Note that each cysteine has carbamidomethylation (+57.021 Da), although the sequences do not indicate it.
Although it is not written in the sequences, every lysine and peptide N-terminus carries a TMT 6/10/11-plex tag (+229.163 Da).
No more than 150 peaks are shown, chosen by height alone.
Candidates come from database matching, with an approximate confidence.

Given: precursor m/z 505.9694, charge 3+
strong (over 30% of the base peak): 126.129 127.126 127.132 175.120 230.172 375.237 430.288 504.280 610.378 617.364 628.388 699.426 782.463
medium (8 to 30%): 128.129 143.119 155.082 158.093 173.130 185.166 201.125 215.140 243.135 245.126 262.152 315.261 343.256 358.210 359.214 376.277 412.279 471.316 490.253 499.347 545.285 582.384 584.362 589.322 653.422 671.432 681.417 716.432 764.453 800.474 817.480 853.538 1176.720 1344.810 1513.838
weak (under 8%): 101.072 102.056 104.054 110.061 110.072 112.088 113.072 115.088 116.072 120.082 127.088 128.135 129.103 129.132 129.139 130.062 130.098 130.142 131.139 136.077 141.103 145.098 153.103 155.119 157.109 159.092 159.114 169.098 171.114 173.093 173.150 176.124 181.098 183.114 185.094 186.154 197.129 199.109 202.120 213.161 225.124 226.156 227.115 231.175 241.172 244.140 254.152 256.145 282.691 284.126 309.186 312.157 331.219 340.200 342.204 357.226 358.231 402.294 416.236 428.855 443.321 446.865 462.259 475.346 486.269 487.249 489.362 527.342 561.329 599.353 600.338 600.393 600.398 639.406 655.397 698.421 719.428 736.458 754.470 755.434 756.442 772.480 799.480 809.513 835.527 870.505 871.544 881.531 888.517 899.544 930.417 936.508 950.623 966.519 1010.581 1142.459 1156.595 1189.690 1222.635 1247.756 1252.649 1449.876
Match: LSPTATVIELSR - 99%
Elemental formula: C64[13C]4H119N16[15N]O21
Calculated monoisotopic mass: 1514.8871 Da
Backbone bonds with an ion: 11 of 11
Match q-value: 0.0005
Species: Cupriavidus necator
Observed mass: 1514.886 Da
What each peak is:
- y1+ +R, 175.120
- y2+ +S, 262.152
- y3+ +L, 375.237
- y4+ +E, 504.280
- y5+ +I, 617.364
- y5++, 309.186
- y6+ +V, 716.432
- y7+ +T, 817.480
- y8+ +A, 888.517
- b1+ +L, 343.256
- b2+ +S, 430.288
- b3+ +P, 527.342
- b4+ +T, 628.388
- b5+ +A, 699.426
- b6+ +T, 800.474
- b7+ +V, 899.544
- y1-H2O+, 157.109
- y1-NH3+, 158.093
- y2-H2O+, 244.140
- y2-NH3+, 245.126
- y3-H2O+, 357.226
- y3-NH3+, 358.210
- y4-H2O+, 486.269
- y4-NH3+, 487.249
- y5-H2O+, 599.353
- y5-NH3+, 600.338
- y6-H2O+, 698.421
- y8-H2O+, 870.505
- b2-H2O+, 412.279
- b4-H2O+, 610.378
- b5-H2O+, 681.417
- b6-H2O+, 782.463
- b7-H2O+, 881.531
- a1+, 315.261
- a2+, 402.294
- a3+, 499.347
- a4+, 600.393
- a5+, 671.432
- a6+, 772.480
- a7+, 871.544
- internal TA-CO, 145.098
- internal TA-H2O, 155.082
- internal PT-CO, 171.114
- internal TA, 173.093
- internal TV-CO, 173.130
- internal PT-H2O, 181.098
- internal TV-H2O, 183.114
- internal SP, 185.094
- internal VI-CO, 185.166
- internal PT, 199.109
- internal TV, 201.125
- internal VI, 213.161
- internal IE-CO, 215.140
- internal IE-H2O, 225.124
- internal IE, 243.135
- internal VIE, 342.204
- immonium E, 102.056
- immonium R-NH3, 112.088
- whole tag, 230.172
- reporter ion, 126.129
- reporter ion, 127.126
- reporter ion, 127.132
- reporter ion, 128.129
- reporter ion, 128.135
- reporter ion, 129.132
- reporter ion, 129.139
- reporter ion, 130.142
- reporter ion, 131.139
- y1+ M+1, 176.124
- whole tag M+1, 231.175

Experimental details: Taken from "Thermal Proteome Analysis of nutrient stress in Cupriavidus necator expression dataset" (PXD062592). Derived from Cupriavidus necator H16. Conditions of this sample: strain: H16; material: cells. Proteolysis: trypsin. The instrument was Q Exactive. Fragment m/z values are singly charged equivalents where a charge could be assigned, and as recorded otherwise.